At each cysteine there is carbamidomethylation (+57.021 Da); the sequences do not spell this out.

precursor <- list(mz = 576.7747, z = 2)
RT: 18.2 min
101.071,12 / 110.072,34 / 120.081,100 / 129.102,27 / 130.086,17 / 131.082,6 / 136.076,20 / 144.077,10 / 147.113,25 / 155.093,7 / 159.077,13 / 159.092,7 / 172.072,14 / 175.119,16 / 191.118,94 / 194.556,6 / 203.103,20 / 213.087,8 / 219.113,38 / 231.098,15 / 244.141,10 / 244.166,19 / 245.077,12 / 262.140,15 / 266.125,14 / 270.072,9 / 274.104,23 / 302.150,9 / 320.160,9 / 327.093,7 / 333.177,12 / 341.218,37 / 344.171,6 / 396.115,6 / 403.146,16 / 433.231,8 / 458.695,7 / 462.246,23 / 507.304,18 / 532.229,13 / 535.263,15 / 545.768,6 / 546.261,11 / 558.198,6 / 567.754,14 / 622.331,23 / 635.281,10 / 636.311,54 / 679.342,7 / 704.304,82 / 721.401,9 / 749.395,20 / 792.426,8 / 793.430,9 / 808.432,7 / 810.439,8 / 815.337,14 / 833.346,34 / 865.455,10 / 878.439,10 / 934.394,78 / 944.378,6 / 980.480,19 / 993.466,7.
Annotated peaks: y(1) = 147.113; y(2) = 244.166; y(3) = 341.218; y(1)-H2O = 129.102; y(1)-NH3 = 130.086; y(6)-NH3++ = 344.171; imm. H = 110.072
First choice: M(ox)ATEHPEPPK (low)
Observed mass: 1151.535 Da

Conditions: The sample under study is from Homo sapiens. Recorded for this sample: material: blood plasma; clinical group: obesity; extract: undepleted plasma digest. Proteins were subjected to digestion with trypsin. Fragmentation method: HCD.